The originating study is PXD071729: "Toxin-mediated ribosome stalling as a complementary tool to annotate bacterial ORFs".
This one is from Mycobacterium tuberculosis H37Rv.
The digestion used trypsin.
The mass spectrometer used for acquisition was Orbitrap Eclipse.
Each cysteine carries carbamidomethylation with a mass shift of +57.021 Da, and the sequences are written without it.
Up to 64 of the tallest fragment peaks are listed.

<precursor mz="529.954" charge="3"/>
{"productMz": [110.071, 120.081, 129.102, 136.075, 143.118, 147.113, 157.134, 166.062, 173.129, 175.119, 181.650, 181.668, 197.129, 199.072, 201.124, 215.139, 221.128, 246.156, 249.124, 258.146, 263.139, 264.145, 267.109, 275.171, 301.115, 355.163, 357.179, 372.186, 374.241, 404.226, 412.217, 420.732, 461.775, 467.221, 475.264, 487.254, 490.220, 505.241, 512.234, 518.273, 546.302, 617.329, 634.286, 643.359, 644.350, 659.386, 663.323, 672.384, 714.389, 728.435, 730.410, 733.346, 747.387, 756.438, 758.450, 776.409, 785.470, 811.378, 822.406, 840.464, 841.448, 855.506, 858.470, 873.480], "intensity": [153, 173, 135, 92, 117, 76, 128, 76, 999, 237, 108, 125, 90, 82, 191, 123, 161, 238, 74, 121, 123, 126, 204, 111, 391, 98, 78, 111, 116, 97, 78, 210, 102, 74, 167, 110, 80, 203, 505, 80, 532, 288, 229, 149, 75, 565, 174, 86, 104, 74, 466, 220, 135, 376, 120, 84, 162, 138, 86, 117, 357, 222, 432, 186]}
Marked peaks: 175.12 (y1), 246.16 (y2), 505.24 (y5), 634.29 (y6), 733.35 (y7), 487.25 (b4), 643.36 (b6), 756.44 (b7), 855.51 (b8)
Peptide matches:
- TRTQVGLVVESGDAR (0.99)
Theoretical neutral mass: 1586.8376 Da
Share of listed intensity explained: 17%
Bond coverage: 8 of 14
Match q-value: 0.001
Source protein: Glutamate synthase [NADPH] large chain (gltB, P96218)
Position in protein: 662-676
Species: Mycobacterium tuberculosis
Another precursor seems to contribute: ANDVIAAATGR (2+), giving 301.12 (b3), 404.23 (y4), 475.26 (y5), 546.30 (y6), 659.39 (y7), 758.45 (y8), 873.48 (y9)